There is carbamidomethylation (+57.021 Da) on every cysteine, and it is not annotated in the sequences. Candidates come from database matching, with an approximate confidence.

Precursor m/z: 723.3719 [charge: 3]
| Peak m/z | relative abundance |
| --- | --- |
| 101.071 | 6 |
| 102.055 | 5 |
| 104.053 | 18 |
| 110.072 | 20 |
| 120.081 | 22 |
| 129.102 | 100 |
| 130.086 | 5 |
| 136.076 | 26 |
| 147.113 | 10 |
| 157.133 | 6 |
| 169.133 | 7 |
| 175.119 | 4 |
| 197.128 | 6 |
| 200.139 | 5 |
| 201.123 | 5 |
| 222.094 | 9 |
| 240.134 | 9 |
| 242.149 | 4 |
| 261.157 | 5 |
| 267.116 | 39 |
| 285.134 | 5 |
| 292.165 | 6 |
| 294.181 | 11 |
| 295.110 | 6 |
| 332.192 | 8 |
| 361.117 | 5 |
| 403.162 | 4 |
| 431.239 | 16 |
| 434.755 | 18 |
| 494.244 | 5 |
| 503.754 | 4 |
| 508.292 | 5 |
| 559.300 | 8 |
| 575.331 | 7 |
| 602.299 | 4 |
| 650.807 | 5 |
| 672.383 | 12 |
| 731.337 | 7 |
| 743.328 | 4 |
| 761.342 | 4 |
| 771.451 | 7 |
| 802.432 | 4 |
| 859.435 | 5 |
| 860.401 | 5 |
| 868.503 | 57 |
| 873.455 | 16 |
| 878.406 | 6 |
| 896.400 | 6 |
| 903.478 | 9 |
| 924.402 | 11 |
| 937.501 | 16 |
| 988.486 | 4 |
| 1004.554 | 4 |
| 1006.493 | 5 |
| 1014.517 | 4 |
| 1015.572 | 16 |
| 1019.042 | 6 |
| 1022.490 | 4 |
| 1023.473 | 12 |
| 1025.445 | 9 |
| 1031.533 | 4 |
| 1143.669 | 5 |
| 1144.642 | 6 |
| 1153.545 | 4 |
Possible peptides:
  MYKAECLEKFPVIQHFK, 0.99
PTMs: only the fixed ones
Chemical formula: C101H154N24O25S2
Monoisotopic mass: 2167.0958 Da
Error: -0.9 ppm
Bond coverage: 14 of 16
From protein: Serine/threonine-protein phosphatase 2A activator (PTPA, Q15257)
Location: 329-345
Taxon: Homo sapiens
Observed mass: 2167.094 Da
Peak assignments:
101.071 immonium Q
102.055 immonium E
104.053 immonium M
110.072 immonium H
120.081 immonium F
129.102 y1-H2O
130.086 y1-NH3
136.076 immonium Y
147.113 y1
169.133 int. PV-CO
197.128 int. PV
200.139 int. KA
242.149 int. IQ
267.116 a2
285.134 int. HF
292.165 int. YK
294.181 y2
295.110 b2
361.117 int. AEC
403.162 int. ECL
431.239 y3
434.755 y7²⁺
494.244 b4
508.292 y8²⁺
559.300 y4
575.331 int. PVIQH
650.807 b10²⁺
672.383 y5
771.451 y6
868.503 y7
873.455 y14²⁺
896.400 b7
937.501 y15²⁺
1015.572 y8
1019.042 y16²⁺
1025.445 b8
1143.669 y9
1153.545 b9

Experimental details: The sample comes from Homo sapiens. Conditions of this sample: material: ejaculated spermatozoa. Protein cleavage by trypsin. Tandem mass spectra were obtained by HCD.